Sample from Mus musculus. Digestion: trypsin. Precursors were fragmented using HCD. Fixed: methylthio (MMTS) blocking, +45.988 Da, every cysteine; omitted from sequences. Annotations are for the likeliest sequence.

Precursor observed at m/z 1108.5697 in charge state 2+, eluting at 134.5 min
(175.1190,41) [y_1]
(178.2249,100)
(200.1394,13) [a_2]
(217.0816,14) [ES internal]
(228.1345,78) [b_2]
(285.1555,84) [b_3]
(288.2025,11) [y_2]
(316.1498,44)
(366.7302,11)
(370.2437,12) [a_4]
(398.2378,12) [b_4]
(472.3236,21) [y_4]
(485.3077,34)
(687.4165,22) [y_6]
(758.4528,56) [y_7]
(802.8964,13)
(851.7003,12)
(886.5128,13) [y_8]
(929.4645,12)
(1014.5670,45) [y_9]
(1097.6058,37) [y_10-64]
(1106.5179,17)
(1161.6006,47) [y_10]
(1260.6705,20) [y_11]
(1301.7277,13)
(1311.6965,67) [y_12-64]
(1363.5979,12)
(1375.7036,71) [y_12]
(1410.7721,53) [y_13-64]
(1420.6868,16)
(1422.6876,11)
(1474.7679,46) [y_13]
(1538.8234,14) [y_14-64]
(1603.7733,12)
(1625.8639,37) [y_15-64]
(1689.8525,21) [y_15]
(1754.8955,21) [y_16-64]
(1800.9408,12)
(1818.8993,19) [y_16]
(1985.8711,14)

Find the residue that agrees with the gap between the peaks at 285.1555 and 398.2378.
Subtraction gives 113.0823, which matches the residue mass of leucine or isoleucine (L/I) (113.0841).

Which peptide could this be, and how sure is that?
* NLGIESQVDVM(ox)QQATNAILR (0.99)